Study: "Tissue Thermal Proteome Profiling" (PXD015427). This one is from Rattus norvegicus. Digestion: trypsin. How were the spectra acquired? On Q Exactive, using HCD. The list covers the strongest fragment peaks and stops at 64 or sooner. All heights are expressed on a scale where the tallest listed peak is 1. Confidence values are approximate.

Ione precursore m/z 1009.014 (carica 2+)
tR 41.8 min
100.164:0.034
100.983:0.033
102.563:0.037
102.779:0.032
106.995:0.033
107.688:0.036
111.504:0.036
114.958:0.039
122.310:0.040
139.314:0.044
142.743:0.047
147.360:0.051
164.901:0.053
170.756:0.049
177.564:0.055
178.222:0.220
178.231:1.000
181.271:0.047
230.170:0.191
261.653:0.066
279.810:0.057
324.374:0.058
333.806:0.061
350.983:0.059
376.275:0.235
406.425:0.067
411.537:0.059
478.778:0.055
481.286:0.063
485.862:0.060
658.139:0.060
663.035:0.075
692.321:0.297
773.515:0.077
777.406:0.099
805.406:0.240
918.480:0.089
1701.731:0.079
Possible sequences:
* [+229.1629]-SSC[+57.0215]QIIQFM[+15.9949]EGDK[+229.1629] 0.90
Elemental formula: C80[13C]8H143N19[15N]2O28S2
Share of listed intensity explained: 27%
Backbone bonds with an ion: 4 of 12
Organism: Rattus norvegicus
Order not shown by the fragments: S1-Q4, Q7-D12
Annotation: 376.275 is y1, 692.321 is b4, 805.406 is b5, 918.480 is b6, 230.170 is cleaved tag